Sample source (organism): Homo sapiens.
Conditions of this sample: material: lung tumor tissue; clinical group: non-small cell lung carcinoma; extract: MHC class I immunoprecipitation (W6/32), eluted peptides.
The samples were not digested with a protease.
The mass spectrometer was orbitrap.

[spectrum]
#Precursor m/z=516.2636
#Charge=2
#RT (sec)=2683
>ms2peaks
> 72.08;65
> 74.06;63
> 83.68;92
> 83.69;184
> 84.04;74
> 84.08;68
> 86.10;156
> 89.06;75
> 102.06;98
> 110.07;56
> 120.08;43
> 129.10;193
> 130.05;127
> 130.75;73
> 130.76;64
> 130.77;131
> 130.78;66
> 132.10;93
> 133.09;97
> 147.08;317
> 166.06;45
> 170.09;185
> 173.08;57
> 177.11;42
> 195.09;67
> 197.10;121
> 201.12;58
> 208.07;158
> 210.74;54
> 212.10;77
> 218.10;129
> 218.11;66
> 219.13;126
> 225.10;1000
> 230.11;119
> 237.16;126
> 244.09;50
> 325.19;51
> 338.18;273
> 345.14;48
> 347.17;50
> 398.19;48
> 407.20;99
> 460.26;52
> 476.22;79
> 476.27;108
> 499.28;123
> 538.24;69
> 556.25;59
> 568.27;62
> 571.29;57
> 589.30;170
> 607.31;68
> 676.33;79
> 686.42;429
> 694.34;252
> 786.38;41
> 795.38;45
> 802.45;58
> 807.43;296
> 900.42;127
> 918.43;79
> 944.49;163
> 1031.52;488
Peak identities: 225.10: b2, 1031.52: precursor, 807.43: y7, 338.18: b3, 694.34: y6, 589.30: y5-H2O, 944.49: y8, 86.10: immonium L/I, 900.42: b8, 219.13: y2, 197.10: a2, 476.27: y4, 407.20: b7²⁺, 102.06: immonium E, 132.10: y1, 676.33: y6-H2O, 476.22: int(SMKE), 84.04: immonium E-H2O, 538.24: b5-H2O, 84.08: immonium K-NH3, 607.31: y5, 556.25: b5, 201.12: y2-H2O, 110.07: immonium H, 460.26: int(LSMK), 347.17: int(SMK), 398.19: b7-H2O²⁺, 795.38: b7-H2O
Peptide call: SHLSMKESL
How sure: 99%
Mods: none
Formula: C43H74N12O15S
Theoretical neutral mass: 1030.5117 Da
Precursor mass error: +0.9 ppm
Matched intensity: 54%
Protein match: Keratin, type I cytoskeletal 20 (KRT20, P35900)
Taxon: Homo sapiens
Order not shown by the fragments: K6-E7